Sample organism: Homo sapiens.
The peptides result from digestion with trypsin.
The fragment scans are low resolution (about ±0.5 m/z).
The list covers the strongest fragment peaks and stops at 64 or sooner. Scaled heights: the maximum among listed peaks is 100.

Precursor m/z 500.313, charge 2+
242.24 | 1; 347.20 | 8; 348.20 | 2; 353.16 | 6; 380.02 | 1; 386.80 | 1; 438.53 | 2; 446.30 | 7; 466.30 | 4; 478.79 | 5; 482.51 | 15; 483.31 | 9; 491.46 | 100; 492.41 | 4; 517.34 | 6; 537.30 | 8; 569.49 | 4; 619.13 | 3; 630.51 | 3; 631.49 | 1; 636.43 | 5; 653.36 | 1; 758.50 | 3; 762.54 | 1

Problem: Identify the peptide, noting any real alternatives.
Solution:
1) QLQLAVSLK	confident

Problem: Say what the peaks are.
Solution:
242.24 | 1 unassigned; 347.20 | 8 y3; 348.20 | 2 unassigned; 353.16 | 6 b3-NH3; 380.02 | 1 unassigned; 386.80 | 1 unassigned; 438.53 | 2 unassigned; 446.30 | 7 y4; 466.30 | 4 b4-NH3; 478.79 | 5 unassigned; 482.51 | 15 unassigned; 483.31 | 9 b4; 491.46 | 100 precursor-H2O++; 492.41 | 4 unassigned; 517.34 | 6 y5; 537.30 | 8 b5-NH3; 569.49 | 4 unassigned; 619.13 | 3 unassigned; 630.51 | 3 y6; 631.49 | 1 y6 isotope; 636.43 | 5 b6-NH3; 653.36 | 1 unassigned; 758.50 | 3 y7; 762.54 | 1 unassigned

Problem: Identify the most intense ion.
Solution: The ion at m/z 491.46 is precursor-H2O++, corresponding to the whole peptide after loss of water.

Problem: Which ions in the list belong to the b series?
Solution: b4.

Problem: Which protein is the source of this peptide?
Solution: 3'-5' RNA nuclease TATDN2 (TATDN2, Q93075), residues 616 to 624.